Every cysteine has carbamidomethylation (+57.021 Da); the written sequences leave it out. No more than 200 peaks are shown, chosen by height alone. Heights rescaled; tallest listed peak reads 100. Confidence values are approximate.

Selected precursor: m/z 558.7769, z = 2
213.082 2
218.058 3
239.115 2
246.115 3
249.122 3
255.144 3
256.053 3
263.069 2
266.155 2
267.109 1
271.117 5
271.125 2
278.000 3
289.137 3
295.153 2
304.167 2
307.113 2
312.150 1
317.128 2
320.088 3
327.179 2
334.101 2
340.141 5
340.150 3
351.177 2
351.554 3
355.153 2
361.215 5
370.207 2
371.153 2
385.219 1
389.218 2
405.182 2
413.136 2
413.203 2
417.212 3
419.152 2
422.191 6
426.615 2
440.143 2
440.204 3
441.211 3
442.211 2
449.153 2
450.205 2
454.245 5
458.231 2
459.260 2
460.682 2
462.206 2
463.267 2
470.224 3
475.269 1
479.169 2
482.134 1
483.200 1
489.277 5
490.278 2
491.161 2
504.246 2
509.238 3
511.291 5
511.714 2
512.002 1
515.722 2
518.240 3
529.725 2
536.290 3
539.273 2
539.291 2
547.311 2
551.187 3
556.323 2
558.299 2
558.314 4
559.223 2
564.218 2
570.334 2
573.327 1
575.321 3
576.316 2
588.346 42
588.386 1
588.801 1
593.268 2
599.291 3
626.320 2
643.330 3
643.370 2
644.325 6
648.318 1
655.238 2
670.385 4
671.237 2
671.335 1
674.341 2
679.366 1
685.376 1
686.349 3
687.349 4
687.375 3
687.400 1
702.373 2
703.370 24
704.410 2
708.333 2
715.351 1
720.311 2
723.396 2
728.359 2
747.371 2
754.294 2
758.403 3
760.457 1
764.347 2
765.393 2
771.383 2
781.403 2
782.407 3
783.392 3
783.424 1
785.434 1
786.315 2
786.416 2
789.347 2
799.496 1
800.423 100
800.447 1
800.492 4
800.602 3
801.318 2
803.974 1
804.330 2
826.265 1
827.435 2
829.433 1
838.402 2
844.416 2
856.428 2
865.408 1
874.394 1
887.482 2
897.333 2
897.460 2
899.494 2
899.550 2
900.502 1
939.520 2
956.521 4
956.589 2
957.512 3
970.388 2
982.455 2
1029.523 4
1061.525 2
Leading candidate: CGVPDVQVSR
Match confidence: 99%
Other candidates: none
Calculated monoisotopic mass: 1115.5393 Da
Mass error: -0.1 ppm
Intensity explained: 40%
Backbone bonds with an ion: 7 of 9
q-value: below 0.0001
Measured neutral mass: 1115.539 Da
Fragment ions: 218.058 = b2 | 289.137 = a3 | 317.128 = b3 | 361.215 = y3 | 489.277 = y4 | 490.278 = y4+i | 570.334 = y5-H2O | 588.346 = y5 | 686.349 = y6-NH3 | 703.370 = y6 | 782.407 = y7-H2O | 783.392 = y7-NH3 | 800.423 = y7 | 899.494 = y8 | 900.502 = y8+i | 956.521 = y9

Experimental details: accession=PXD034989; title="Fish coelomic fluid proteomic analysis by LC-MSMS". Proteolysis was carried out with trypsin. Measurements were performed with timsTOF Pro as the instrument.